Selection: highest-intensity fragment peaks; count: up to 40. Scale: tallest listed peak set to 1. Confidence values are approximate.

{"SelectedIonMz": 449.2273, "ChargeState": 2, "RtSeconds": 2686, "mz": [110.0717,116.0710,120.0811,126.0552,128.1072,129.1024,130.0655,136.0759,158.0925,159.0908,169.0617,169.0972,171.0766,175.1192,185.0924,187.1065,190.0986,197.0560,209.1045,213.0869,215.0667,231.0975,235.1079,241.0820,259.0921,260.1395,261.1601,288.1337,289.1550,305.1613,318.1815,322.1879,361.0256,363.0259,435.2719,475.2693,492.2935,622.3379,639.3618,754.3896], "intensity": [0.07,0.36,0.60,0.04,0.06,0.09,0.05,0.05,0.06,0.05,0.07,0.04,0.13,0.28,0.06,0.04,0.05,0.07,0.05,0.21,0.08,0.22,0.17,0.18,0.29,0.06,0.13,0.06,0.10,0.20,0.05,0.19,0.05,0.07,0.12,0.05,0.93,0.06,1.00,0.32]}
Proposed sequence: (ac)-TDFGIFR - fairly confident
Molecular formula: C42H60N10O12
Theoretical neutral mass: 896.4392 Da
Precursor mass error: +0.9 ppm
Backbone bonds with an ion: 6 of 6
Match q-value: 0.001
Organism: Homo sapiens
Precursor neutral mass: 896.440 Da
Stretches of unproven order: none
Labelled peaks: 639.3618 y5, 492.2935 y4, 120.0811 immonium F, 116.0710 a1, 754.3896 y6, 259.0921 b2, 175.1192 y1, 231.0975 a2, 305.1613 y2-NH3, 322.1879 y2, 241.0820 b2-H2O, 261.1601 int(IF), 435.2719 y3, 622.3379 y5-NH3, 158.0925 y1-NH3, 318.1815 int(FGI), 475.2693 y4-NH3

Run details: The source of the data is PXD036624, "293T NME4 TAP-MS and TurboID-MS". Sample species: Homo sapiens. Sample details: strain: HEK293T; material: cells; treatment: bait: NME4. Digestion protease: trypsin. Fragmentation: HCD; instrument: Q Exactive HF.